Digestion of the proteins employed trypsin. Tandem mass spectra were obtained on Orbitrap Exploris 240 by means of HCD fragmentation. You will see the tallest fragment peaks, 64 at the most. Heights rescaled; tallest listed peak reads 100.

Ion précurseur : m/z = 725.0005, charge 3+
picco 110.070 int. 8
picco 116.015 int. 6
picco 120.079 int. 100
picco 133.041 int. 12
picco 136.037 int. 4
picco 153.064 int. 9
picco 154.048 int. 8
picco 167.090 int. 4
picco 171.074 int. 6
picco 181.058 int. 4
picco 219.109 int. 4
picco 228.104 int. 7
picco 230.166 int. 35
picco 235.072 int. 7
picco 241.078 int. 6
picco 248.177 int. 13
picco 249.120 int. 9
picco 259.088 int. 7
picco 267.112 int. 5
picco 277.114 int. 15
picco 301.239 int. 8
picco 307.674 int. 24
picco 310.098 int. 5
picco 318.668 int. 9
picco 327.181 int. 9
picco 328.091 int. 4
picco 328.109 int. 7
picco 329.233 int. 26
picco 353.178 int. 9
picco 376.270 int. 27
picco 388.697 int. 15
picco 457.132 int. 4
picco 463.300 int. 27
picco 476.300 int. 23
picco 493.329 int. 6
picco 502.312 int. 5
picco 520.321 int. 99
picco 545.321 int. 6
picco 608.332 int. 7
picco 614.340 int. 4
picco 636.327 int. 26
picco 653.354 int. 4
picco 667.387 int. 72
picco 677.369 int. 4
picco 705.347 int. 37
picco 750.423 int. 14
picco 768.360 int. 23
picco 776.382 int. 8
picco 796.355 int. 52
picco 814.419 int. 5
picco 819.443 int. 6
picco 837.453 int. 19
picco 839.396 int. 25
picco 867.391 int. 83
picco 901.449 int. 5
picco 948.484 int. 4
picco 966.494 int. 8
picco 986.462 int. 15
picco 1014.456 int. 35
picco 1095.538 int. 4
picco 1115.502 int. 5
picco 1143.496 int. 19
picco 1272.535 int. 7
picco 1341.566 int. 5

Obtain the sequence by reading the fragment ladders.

The precursor ion at m/z 725.0005 carries charge 3+, so its neutral mass is 2171.980 Da.

y series, C-terminal residue first, counted from water plus a proton (19.018):
y1 376.270: +357.252 = K(+229.16)
y2 463.300: +87.030 = S
y3 520.321: +57.021 = G
y4 667.387: +147.066 = F
y5 814.419: +147.032 = M(+15.99)
y6 901.449: +87.030 = S
Intact peptide (MH+) less the final y ion: 1271.54 = a stretch of undetermined residues

b ladder, starting at 1.007 for a proton, read from the N-terminus:
b1 329.233: +328.226 = V with the terminal +229.16
b2 476.300: +147.067 = F
b3 636.327: +160.027 = C(+57.02)
b4 796.355: +160.028 = C(+57.02)
b5 867.391: +71.036 = A
b6 1014.456: +147.065 = F
b7 1143.496: +129.040 = E
b8 1272.535: +129.039 = E

The matched peptide is [+229.1629]-VFC[+57.0215]C[+57.0215]AFEESM[+15.9949]FGSK[+229.1629], calculated mass 2172.010 Da.

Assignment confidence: very high
Matched peaks: 120.079 is Imm-F; 133.041 is Imm-C(cam); 219.109 is internal AF; 230.166 is cleaved tag; 235.072 is internal SM[+15.9949]; 241.078 is internal EE-18; 249.120 is internal FE-28; 259.088 is internal EE; 277.114 is internal FE; 301.239 is a1; 329.233 is b1; 376.270 is y1; 463.300 is y2; 476.300 is b2; 502.312 is y3-18; 520.321 is y3; 608.332 is a3; 636.327 is b3; 667.387 is y4; 750.423 is y5-64; 768.360 is a4; 796.355 is b4; 814.419 is y5; 837.453 is y6-64; 839.396 is a5; 867.391 is b5; 901.449 is y6; 966.494 is y7-64; 986.462 is a6; 1014.456 is b6; 1095.538 is y8-64; 1115.502 is a7; 1143.496 is b7; 1272.535 is b8; 1341.566 is b9-18